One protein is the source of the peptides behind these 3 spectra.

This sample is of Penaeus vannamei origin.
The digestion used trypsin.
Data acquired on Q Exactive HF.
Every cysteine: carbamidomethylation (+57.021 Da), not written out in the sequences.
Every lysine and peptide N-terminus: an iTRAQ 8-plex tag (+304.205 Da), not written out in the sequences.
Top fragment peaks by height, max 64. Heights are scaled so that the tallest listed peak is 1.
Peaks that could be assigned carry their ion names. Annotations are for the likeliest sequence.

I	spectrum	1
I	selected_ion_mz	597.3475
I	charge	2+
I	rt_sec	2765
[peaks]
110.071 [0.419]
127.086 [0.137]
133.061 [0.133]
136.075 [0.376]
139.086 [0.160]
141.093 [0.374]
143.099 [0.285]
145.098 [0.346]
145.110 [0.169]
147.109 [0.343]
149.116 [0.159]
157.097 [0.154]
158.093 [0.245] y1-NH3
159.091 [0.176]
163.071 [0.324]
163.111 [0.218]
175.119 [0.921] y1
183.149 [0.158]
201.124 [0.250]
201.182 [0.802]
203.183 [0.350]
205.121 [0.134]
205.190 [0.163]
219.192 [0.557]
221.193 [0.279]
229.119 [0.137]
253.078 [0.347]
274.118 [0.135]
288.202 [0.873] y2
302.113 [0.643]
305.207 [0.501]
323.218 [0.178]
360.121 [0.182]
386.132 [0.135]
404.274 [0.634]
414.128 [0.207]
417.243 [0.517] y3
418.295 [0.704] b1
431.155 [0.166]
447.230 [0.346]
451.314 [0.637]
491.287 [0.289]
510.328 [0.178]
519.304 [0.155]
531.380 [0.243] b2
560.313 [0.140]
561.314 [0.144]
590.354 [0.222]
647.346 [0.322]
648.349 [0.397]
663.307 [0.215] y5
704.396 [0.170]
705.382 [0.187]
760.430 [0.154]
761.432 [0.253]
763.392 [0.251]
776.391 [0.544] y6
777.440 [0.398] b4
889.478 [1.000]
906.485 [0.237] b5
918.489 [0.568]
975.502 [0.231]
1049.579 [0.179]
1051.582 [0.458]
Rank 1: LLMDELR, 95%

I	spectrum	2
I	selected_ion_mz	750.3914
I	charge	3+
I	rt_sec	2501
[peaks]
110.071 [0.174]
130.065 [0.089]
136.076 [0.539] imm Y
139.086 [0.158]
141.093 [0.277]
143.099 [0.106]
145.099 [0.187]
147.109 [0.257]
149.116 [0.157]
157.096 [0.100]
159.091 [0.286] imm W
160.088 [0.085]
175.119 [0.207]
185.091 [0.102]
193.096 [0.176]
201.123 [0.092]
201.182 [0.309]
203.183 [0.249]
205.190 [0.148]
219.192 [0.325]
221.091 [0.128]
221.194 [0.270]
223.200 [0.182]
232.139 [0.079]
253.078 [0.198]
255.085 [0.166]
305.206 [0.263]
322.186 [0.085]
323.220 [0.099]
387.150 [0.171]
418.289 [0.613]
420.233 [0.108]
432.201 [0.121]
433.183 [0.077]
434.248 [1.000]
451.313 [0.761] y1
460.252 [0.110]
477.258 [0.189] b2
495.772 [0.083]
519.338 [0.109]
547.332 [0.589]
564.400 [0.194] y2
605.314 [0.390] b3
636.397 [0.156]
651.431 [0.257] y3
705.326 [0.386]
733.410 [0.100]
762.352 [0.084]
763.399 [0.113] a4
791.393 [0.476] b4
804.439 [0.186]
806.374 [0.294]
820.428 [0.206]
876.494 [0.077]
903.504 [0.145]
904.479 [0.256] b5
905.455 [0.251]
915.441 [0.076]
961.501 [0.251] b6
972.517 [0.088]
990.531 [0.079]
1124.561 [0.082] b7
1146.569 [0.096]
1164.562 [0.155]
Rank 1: GDQWIGYEDTESLK, 99%

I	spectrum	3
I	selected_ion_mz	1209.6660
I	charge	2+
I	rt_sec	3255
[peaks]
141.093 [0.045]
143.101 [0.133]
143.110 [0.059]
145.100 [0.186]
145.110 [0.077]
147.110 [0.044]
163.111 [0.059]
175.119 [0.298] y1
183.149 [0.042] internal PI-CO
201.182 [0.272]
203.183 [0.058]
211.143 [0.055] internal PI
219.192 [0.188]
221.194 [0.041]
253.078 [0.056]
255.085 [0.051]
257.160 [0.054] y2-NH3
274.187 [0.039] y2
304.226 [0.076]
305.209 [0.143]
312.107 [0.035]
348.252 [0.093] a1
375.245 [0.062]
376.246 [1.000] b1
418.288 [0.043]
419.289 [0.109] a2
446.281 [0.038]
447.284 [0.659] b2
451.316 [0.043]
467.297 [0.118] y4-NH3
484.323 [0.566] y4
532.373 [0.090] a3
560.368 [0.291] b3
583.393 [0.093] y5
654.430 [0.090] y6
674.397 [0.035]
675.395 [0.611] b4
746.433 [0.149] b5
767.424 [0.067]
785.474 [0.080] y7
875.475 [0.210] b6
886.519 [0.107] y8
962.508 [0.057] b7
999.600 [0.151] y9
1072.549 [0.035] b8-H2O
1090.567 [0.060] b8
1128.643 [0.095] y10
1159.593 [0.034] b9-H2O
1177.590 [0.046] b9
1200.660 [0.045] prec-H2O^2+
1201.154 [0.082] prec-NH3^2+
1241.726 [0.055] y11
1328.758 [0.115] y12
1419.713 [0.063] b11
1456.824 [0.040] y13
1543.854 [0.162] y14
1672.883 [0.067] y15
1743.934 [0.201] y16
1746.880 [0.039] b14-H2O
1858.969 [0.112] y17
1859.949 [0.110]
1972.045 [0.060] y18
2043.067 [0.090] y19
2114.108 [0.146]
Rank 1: AALDAESQSLELTMAVPIVR, 99%

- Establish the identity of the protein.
  Chitinase 1C (C7M84_003184, A0A3R7QGF3).

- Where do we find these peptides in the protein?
  LLMDELR (190-196), AALDAESQSLELTMAVPIVR (197-216), GDQWIGYEDTESLK (361-374).

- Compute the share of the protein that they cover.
  They cover 10% of the protein, 41 of its 426 residues.